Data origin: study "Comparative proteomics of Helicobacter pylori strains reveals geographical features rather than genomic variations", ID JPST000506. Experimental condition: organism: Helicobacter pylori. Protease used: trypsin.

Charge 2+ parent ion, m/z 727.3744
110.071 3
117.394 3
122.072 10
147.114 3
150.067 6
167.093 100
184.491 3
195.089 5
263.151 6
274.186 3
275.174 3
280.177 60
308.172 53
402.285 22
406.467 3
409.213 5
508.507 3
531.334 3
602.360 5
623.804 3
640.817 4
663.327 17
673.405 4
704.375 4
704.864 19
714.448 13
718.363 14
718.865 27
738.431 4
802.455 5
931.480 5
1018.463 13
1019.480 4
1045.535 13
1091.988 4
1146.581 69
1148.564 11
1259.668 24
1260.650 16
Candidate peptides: {"H[+57.0215]LTNEEAAEVRK": 0.55, "[+57.0215]-HLTNEEAAEVRK": 0.35}
Protein match: Catalase (katA, P77872)
Matched peaks under the best match: y1 147.114, y3 402.285, y4 531.334, y5 602.360, y6 673.405, y7 802.455, y8 931.480, y9 1045.535, y10 1146.581, y11 1259.668, b2 308.172, b3 409.213, a1 167.093, a2 280.177, parent-H2O++ 718.363, parent-NH3++ 718.865, H immonium 110.071